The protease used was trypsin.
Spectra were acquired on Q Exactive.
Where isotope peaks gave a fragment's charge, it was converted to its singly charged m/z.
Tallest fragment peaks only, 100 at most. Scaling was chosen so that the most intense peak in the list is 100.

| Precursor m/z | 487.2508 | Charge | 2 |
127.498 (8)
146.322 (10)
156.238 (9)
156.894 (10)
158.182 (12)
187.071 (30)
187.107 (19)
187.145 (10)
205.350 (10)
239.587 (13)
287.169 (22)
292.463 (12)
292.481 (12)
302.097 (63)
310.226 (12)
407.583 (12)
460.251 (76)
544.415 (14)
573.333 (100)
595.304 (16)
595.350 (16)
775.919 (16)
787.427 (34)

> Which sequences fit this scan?
GEDVIEVGR
Estimated probability: 99%

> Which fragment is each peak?
187.071 is b2, 287.169 is y5 2+, 302.097 is b3, 460.251 is y4, 573.333 is y5, 787.427 is y7

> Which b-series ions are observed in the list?
b2 and b3.

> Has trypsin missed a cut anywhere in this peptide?
Count: 0.